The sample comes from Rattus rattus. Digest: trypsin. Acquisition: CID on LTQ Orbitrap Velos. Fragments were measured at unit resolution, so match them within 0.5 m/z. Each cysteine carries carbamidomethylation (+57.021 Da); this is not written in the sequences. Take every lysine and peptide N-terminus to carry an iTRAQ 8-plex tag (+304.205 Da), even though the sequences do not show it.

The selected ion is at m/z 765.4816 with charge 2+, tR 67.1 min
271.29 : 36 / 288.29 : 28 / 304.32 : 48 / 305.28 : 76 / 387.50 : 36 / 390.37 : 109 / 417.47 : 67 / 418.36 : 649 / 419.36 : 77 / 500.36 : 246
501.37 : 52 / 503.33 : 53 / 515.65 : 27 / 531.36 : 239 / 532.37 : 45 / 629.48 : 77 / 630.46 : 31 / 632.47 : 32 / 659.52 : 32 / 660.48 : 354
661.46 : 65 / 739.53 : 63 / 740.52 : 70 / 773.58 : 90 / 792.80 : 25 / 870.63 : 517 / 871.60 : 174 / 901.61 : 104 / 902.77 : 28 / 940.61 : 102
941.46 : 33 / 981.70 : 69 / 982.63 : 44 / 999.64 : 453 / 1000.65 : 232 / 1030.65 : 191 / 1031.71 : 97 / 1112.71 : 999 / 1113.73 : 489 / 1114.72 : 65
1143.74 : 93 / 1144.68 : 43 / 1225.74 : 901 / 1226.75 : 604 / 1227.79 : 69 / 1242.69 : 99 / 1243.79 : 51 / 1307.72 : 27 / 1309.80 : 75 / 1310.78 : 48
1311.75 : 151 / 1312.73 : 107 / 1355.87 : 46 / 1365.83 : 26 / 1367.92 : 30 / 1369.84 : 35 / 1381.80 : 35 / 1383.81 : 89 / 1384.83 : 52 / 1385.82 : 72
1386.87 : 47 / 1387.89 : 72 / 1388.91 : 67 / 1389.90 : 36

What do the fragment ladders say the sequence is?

The precursor is at m/z 765.4816, its charge is 2+, and its neutral mass is 1528.949 Da.

y ladder, read from the C-terminal end, beginning with water plus a proton (19.018):
y2 288.29: +269.27 = a gap (could be L/I + R, in either order)
y4 500.36: +212.07 = a gap (could be D + P, or L/I + V, in either order)
y5 629.48: +129.12 = E
y7 870.63: +241.15 = a gap (could be L/I + Q, in either order)
y8 999.64: +129.01 = E
y9 1112.71: +113.07 = L/I
Delta mass, final y ion to intact peptide (MH+): 417.25 = L/I with the terminal +304.21

b series, N-terminal residue first, counted from a proton (1.007):
b1 418.36: +417.35 = L/I with the terminal +304.21
b2 531.36: +113.00 = L/I
b3 660.48: +129.12 = E
b4 773.58: +113.10 = L/I
b5 901.61: +128.03 = Q
b6 1030.65: +129.04 = E
b7 1143.74: +113.09 = L/I
b8 1242.69: +98.95 = V
b9 1355.87: +113.18 = L/I
From: last b ion; to: whole peptide (MH+ - H2O); difference: 156.08 = R

Matched peptide: LLELQELVLR. Calculated mass: 1528.950 Da. The mass differences alone cannot distinguish L from I.

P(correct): 0.99
Marked peaks:
  271.29 y2-NH3
  288.29 y2
  390.37 a1
  418.36 b1
  419.36 b1+i
  500.36 y4
  501.37 y4+i
  503.33 a2
  531.36 b2
  532.37 b2+i
  629.48 y5
  630.46 y5+i
  632.47 a3
  660.48 b3
  661.46 b3+i
  739.53 y6-H2O
  740.52 y6-NH3
  773.58 b4
  870.63 y7
  871.60 y7+i
  901.61 b5
  902.77 b5+i
  981.70 y8-H2O
  999.64 y8
  1000.65 y8+i
  1030.65 b6
  1031.71 b6+i
  1112.71 y9
  1113.73 y9+i
  1143.74 b7
  1144.68 b7+i
  1225.74 b8-NH3
  1226.75 b8-NH3+i
  1242.69 b8
  1243.79 b8+i
  1355.87 b9